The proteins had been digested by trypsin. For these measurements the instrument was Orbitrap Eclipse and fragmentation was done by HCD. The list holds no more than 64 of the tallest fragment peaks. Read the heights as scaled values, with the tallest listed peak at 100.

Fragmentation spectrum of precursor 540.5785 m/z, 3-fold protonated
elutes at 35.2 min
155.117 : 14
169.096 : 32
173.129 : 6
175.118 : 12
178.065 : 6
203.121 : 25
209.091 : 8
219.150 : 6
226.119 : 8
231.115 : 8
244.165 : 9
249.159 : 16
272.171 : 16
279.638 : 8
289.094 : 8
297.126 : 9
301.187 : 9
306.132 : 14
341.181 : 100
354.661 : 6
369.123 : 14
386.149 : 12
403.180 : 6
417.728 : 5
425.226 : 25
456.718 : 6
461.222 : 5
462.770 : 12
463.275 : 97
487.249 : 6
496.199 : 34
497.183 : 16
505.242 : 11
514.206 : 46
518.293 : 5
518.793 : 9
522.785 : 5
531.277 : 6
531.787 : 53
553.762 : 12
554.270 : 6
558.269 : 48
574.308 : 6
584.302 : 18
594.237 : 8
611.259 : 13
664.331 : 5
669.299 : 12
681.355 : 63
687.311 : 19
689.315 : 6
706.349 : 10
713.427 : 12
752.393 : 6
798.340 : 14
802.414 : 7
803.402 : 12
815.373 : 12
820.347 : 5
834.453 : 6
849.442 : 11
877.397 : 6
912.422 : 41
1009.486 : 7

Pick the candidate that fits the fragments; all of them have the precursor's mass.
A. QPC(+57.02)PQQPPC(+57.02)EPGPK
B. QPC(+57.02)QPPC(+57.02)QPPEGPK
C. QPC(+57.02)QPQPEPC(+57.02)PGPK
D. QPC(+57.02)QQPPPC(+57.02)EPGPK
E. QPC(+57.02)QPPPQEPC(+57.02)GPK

Pick E, QPC(+57.02)QPPPQEPC(+57.02)GPK. Series b and y, matched ions: 8 for A, 12 for B, 11 for C, 7 for D and 17 for E.

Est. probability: 0.99
Labelled peaks:
y2 244.165
y3 301.187
y4 461.222
y4²⁺ 231.115
y5 558.269
y5²⁺ 279.638
y6 687.311
y7 815.373
y8 912.422
y8²⁺ 456.718
y9 1009.486
y9²⁺ 505.242
y10²⁺ 553.762
b2 226.119
b3 386.149
b4 514.206
b5 611.259
y6-H2O 669.299
y7-NH3 798.340
b2-NH3 209.091
b3-NH3 369.123
b4-H2O 496.199
b4-NH3 497.183
b5-NH3 594.237